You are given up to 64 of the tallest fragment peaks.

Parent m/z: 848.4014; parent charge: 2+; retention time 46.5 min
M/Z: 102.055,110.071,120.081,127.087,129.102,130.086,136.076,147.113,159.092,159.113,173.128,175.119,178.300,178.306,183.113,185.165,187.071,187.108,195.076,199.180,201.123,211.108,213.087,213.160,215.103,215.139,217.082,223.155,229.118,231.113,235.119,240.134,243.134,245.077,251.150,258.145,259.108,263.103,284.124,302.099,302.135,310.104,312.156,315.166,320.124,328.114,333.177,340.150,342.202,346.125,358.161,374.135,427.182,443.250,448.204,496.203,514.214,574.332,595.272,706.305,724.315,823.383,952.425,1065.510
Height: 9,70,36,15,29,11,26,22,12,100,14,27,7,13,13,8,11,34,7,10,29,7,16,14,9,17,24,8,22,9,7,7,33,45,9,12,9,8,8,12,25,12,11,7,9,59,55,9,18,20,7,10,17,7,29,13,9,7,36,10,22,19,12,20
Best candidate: SVDETVLEVEFDGEK
Certainty: 99%
Also possible: none in contention
Modifications: none
Calculated monoisotopic mass: 1694.7887 Da
Error: -0.3 ppm
Matched intensity: 53%
Protein's organism: Scylla paramamosain
Stretches of unproven order: S1-V2, E4-V6, G13-E14
What each peak is:
- 102.055: imm E
- 120.081: imm F
- 129.102: y1-H2O
- 130.086: y1-NH3
- 147.113: y1
- 159.113: a2
- 187.108: b2
- 258.145: y2-H2O
- 284.124: b3-H2O
- 302.099: internal-DGE
- 302.135: b3
- 315.166: y3-H2O
- 320.124: internal-FDG
- 328.114: internal-DET-H2O
- 333.177: y3
- 340.150: internal-EVE-H2O
- 342.202: internal-VLE
- 346.125: internal-DET
- 358.161: internal-EVE
- 443.250: internal-ETVL
- 448.204: y4
- 514.214: b5-H2O
- 595.272: y5
- 706.305: y6-H2O
- 724.315: y6
- 823.383: y7
- 952.425: y8
- 1065.510: y9

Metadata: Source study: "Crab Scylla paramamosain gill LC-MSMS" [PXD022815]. The sample material stems from Scylla paramamosain. For digestion, trypsin was used. Acquisition: HCD on Orbitrap Fusion Lumos.